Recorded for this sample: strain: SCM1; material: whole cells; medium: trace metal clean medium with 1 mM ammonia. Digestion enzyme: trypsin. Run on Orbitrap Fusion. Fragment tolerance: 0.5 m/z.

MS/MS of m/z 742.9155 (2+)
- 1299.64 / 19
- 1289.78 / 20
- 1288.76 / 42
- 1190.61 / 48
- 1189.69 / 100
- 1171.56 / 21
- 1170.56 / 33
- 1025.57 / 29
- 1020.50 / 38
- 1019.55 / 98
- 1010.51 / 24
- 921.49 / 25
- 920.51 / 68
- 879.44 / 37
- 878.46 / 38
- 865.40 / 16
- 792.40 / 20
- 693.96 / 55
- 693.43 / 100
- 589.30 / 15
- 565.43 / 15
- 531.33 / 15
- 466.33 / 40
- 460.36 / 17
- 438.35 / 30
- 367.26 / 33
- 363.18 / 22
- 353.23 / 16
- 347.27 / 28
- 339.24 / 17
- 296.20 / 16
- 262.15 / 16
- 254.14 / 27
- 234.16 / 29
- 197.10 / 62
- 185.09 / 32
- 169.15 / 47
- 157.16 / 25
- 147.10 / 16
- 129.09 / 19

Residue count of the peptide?
Residues: 14.

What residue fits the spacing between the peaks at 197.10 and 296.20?
The separation is 99.10, consistent with valine (V) at residue mass 99.07.

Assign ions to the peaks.
y1 (147.10), y2 (234.16), y3 (347.27), y4 (460.36), y8 (920.51), y9 (1019.55), y11 (1189.69), y12 (1288.76), y13(2+) (693.43), b2 (197.10), b3 (296.20), b4 (353.23), b5 (466.33), b6 (565.43), b10 (1025.57), y1-H2O (129.09), a2 (169.15), a5 (438.35), y8 isotope (921.49), y9 isotope (1020.50), y11 isotope (1190.61), y12 isotope (1289.78)

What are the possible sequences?
#1 VPVGIVTDEDILSK - almost certain

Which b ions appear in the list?
b2, b3, b4, b5, b6 and b10.

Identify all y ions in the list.
y1, y2, y3, y4, y8, y9, y11, y12 and y13.